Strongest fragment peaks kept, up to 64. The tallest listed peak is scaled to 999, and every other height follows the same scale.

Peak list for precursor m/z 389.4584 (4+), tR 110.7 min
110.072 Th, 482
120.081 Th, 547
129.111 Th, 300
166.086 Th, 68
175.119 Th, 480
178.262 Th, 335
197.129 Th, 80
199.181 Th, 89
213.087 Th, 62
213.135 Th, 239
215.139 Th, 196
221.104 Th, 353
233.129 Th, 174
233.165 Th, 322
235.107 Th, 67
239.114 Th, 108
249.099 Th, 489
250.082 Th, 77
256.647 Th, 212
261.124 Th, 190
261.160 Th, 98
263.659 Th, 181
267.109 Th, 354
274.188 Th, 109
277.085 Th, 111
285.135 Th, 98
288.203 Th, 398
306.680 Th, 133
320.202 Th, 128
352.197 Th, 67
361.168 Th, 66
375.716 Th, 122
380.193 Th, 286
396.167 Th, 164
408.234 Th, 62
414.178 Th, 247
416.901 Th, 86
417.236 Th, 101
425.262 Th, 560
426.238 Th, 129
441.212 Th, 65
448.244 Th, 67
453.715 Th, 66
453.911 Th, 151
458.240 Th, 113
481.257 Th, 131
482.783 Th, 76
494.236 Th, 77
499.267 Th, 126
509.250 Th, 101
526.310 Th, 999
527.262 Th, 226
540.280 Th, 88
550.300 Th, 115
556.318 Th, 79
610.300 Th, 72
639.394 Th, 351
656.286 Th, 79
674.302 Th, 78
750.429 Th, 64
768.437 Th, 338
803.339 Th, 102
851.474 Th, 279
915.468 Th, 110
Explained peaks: 175.119 is y1, 288.203 is y2, 425.262 is y3, 213.135 is y3++, 526.310 is y4, 263.659 is y4++, 639.394 is y5, 320.202 is y5++, 768.437 is y6, 915.468 is y7, 458.240 is y7++, 380.193 is b3, 527.262 is b4, 408.234 is y3-NH3, 750.429 is y6-H2O, 375.716 is y6-H2O++, 851.474 is y7-CH4SO, 426.238 is y7-CH4SO++, 509.250 is b4-H2O, 215.139 is a2, 352.197 is a3, 499.267 is a4, 221.104 is int. TH-H2O, 233.165 is int. FI-CO, 239.114 is int. TH, 249.099 is int. EH-H2O, 261.160 is int. FI, 267.109 is int. EH, 277.085 is int. M(ox)E, 285.135 is int. HF, 396.167 is int. EHF-H2O, 414.178 is int. EHF, 110.072 is immonium H, 120.081 is immonium F
Shortlist:
  LEHFIM(ox)ELTHLR - 99%
Modified residues: oxidation on M6
Elemental formula: C70H111N19O19S
Mass error: +1.3 ppm
Explained intensity: 72%
Bonds covered: 9 of 11
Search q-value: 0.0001
Neutral mass: 1553.804 Da
Residues whose order the peaks leave open: L1-H3

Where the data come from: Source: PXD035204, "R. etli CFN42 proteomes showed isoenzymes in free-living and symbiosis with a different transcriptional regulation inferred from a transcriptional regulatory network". Material from Rhizobium etli CFN 42 was analysed. Conditions of this sample: strain: CFN42; material: free-living cells; setting: free-living culture; time: 6 h growth; medium: minimal medium with ammonium chloride and succinate. Digest: trypsin. The instrument was LTQ, and the fragmentation method was HCD.